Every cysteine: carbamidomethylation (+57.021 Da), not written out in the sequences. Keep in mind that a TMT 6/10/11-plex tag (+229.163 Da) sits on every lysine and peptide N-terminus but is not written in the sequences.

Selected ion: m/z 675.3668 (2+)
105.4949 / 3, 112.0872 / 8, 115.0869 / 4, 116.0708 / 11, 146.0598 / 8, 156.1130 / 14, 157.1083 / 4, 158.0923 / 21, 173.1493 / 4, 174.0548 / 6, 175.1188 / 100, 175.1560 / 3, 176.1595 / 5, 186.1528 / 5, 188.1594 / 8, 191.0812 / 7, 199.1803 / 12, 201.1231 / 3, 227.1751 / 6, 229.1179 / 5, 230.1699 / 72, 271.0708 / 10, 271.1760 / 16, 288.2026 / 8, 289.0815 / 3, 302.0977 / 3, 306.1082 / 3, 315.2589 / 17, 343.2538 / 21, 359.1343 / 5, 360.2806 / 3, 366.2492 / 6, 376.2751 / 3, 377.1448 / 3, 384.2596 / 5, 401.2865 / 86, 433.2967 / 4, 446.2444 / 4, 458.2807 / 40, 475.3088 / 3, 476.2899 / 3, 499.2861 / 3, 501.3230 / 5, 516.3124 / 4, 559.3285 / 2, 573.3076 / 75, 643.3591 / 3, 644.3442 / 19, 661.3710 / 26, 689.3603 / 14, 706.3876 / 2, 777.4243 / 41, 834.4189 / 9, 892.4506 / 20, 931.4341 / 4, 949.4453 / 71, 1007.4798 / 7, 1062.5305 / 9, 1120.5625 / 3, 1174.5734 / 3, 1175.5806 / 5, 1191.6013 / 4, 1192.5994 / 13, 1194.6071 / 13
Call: LDDAW(+3.99)DLLR (fairly confident, 90%)
Modified residues: oxidation to kynurenine on W5; Theoretical neutral mass: 1348.7190 Da; Mass error: +0.1 ppm; Bonds covered: 8 of 8; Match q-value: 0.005; Protein match: Laminin subunit alpha-2 (Lama2, Q60675); Residues: 1779-1787; Species: Mus musculus; Precursor neutral mass: 1348.719 Da
Annotated peaks: 175.1188 y1 +R | 288.2026 y2 +L | 401.2865 y3 +L | 516.3124 y4 +D | 706.3876 y5 +W(+3.99) | 777.4243 y6 +A | 892.4506 y7 +D | 1007.4798 y8 +D | 343.2538 b1 +L | 458.2807 b2 +D | 573.3076 b3 +D | 644.3442 b4 +A | 834.4189 b5 +W(+3.99) | 949.4453 b6 +D | 1062.5305 b7 +L | 157.1083 y1-H2O | 158.0923 y1-NH3 | 271.1760 y2-NH3 | 384.2596 y3-NH3 | 499.2861 y4-NH3 | 689.3603 y5-NH3 | 931.4341 b6-H2O | 315.2589 a1 | 199.1803 int(LL-CO) | 201.1231 int(DL-CO) | 227.1751 int(LL) | 229.1179 int(DL) | 302.0977 int(DDA) | 306.1082 int(W(+3.99)D) | 377.1448 int(DAW(+3.99)) | 112.0872 imm(R-NH3) | 230.1699 tag ion

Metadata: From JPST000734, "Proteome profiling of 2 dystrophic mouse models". In terms of species, the sample is from Mus musculus. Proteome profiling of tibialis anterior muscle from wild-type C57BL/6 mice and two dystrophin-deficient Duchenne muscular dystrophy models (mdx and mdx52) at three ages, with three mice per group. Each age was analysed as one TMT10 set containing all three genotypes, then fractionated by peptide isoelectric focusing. Experimental condition: strain: C57BL/6 background; material: tibialis anterior muscle; health: mixed: healthy and Duchenne muscular dystrophy models; time: 16 weeks of age; multiplexed genotypes: wild type, mdx, mdx52 (3 mice each); fraction: IEF fraction 08. Peptides were produced with trypsin as the protease. Peptides were fragmented with HCD and the spectra were recorded on Q Exactive.